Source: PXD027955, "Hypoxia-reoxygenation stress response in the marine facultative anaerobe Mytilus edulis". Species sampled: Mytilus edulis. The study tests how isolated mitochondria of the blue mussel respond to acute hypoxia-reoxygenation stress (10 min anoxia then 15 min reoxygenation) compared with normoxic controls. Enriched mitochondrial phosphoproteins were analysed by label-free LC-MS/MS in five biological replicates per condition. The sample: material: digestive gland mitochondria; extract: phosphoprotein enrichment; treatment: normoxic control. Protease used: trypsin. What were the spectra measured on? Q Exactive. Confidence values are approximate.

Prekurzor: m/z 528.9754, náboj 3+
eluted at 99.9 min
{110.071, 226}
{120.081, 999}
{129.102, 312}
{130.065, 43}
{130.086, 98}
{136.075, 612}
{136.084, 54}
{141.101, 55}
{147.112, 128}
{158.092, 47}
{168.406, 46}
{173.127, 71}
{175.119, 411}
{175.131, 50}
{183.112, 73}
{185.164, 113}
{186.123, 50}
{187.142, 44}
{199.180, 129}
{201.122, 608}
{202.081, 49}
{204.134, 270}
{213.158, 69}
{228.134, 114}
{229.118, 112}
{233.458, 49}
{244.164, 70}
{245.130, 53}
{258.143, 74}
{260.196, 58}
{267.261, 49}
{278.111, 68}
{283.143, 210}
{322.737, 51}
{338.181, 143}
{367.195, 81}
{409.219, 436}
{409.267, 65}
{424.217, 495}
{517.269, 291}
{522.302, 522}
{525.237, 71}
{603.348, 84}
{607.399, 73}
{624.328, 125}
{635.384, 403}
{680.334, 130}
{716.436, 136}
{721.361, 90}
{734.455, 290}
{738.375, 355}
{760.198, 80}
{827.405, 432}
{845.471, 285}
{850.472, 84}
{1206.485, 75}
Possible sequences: {"SIHALLVLNSLGYGK": "99%"}
Precursor mass error: +0.5 ppm; Explained intensity: 58%; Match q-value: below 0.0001; Neutral mass: 1583.904 Da
Matched peaks:
110.071  Imm-H
129.102  y1-H2O
130.086  y1-NH3
136.075  Imm-Y
147.112  y1
173.127  a2
183.112  b2-H2O
185.164  int(LV-CO)
186.123  y2-H2O
201.122  b2
202.081  int(NS)
204.134  y2
213.158  int(LV)
228.134  int(LN)
258.143  int(SLG)
278.111  int(GYG)
338.181  b3
367.195  y3
409.219  b4
424.217  y4
522.302  b5
624.328  y6
635.384  b6
716.436  b7-H2O
734.455  b7
738.375  y7